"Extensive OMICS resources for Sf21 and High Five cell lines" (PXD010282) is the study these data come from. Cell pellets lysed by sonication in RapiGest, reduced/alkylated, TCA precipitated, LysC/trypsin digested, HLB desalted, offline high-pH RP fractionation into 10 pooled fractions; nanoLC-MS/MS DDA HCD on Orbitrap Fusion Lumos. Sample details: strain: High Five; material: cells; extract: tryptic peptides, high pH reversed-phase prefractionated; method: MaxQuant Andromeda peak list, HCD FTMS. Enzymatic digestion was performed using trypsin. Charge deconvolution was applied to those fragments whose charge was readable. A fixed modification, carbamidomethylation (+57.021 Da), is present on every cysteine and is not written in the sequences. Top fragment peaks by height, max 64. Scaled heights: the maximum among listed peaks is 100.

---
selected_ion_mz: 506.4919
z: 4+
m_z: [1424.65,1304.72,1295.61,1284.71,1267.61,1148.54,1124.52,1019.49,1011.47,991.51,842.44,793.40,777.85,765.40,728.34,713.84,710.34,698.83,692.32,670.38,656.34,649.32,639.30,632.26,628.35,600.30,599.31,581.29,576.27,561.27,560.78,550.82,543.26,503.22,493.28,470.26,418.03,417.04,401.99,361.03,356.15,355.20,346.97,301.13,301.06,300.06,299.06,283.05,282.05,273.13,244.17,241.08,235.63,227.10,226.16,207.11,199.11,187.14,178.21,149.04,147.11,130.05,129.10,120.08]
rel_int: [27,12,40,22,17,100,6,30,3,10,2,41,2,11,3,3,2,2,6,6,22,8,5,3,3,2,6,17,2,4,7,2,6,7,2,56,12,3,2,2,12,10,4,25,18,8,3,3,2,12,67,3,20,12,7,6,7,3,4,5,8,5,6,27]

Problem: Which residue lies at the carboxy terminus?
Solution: It is lysine (K).

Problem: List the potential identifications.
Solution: HYIELHPEEFEEPEPK, 0.99

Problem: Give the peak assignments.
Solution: 120.08 (F immonium) | 129.10 (y1-H2O) | 147.11 (y1) | 199.11 (int. PE-CO) | 226.16 (y2-H2O) | 227.10 (int. PE) | 235.63 (y4++) | 244.17 (y2) | 273.13 (a2) | 301.13 (b2) | 355.20 (y3-H2O) | 356.15 (int. PEE) | 470.26 (y4) | 503.22 (int. PEEF) | 543.26 (b4) | 581.29 (y5-H2O) | 599.31 (y5) | 628.35 (a5) | 632.26 (int. PEEFE) | 639.30 (b10-H2O++) | 656.34 (b5) | 710.34 (y6-H2O) | 728.34 (y6) | 793.40 (b6) | 991.51 (a8) | 1019.49 (b8) | 1148.54 (b9) | 1267.61 (a10) | 1295.61 (b10) | 1424.65 (b11)

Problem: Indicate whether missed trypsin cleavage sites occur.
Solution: Missed sites: 0.

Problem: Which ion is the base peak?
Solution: m/z 1148.54, ion b9, the first 9 residues (HYIELHPEE), charge 1+.

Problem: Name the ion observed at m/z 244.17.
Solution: m/z 244.17 is y2: the last 2 residues (PK), charge 1+.